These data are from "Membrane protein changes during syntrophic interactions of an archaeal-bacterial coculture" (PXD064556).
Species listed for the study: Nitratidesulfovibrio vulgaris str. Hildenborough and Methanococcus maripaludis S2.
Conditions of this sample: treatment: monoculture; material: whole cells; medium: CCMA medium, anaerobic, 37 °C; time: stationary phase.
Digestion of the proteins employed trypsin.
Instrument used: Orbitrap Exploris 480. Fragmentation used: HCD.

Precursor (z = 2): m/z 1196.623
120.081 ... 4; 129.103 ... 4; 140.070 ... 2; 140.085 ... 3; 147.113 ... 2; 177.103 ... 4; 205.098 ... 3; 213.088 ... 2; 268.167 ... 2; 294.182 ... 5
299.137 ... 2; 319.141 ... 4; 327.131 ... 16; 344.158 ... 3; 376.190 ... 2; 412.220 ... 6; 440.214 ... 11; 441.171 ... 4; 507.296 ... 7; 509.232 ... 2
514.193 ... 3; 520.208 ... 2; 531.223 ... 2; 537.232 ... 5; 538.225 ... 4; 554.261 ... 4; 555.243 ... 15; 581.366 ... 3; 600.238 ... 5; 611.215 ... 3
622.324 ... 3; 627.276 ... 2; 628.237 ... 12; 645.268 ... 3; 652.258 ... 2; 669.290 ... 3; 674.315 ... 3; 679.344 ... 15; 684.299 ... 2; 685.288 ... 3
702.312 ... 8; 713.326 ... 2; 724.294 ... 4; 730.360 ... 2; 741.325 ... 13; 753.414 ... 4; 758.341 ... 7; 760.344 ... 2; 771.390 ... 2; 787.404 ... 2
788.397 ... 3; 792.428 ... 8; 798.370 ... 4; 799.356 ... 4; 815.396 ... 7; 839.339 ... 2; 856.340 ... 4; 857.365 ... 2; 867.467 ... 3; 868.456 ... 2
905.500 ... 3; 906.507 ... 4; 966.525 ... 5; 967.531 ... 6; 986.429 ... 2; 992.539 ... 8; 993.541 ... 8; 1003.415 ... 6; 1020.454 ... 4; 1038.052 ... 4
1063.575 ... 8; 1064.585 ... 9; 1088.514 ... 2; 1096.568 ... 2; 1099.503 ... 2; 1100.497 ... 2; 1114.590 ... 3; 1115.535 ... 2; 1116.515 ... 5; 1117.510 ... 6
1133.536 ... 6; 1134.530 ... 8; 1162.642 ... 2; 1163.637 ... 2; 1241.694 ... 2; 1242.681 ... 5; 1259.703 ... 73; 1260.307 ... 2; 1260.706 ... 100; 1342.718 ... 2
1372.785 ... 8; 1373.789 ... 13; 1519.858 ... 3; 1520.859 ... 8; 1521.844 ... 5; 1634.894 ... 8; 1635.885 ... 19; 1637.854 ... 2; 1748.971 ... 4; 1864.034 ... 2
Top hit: GFNPDNIDFIPVASLLGDNVFK [99%]
Monoisotopic mass: 2391.2111 Da; Matched intensity: 73%; Cleavages seen: 18 of 21; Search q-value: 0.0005; Protein: Elongation factor 1-alpha (tuf, Q6LXI1); Protein positions: 177-198; Stretches of unproven order: G1-F2, P4-D5, N19-V20
Fragment matches:
  147.11 y(1)
  294.18 y(2)
  507.30 y(4)
  622.32 y(5)
  679.34 y(6)
  792.43 y(7)
  905.50 y(8)
  992.54 y(9)
  1063.58 y(10)
  1162.64 y(11)
  1259.70 y(12)
  1372.79 y(13)
  1519.86 y(14)
  1634.89 y(15)
  205.10 b(2)
  319.14 b(3)
  531.22 b(5)
  645.27 b(6)
  758.34 b(7)
  1020.45 b(9)
  1133.54 b(10)
  129.10 y(1)-H2O
  1241.69 y(12)-H2O
  1242.68 y(12)-NH3
  514.19 b(5)-NH3
  628.24 b(6)-NH3
  741.33 b(7)-NH3
  856.34 b(8)-NH3
  1003.42 b(9)-NH3
  1115.54 b(10)-H2O
  1116.52 b(10)-NH3
  177.10 a(2)
  730.36 a(7)
  268.17 int. PVA
  327.13 int. NPD
  376.19 int. IDF
  440.21 int. PDNI
  441.17 int. NPDN
  555.24 int. PDNID
  581.37 int. PVASLL
  702.31 int. PDNIDF
  120.08 immonium F
  906.51 y(8) isotope
  993.54 y(9) isotope
  1064.59 y(10) isotope
  1117.51 b(10)-NH3 isotope
  1134.53 b(10) isotope
  1163.64 y(11) isotope
  1260.71 y(12) isotope
  1373.79 y(13) isotope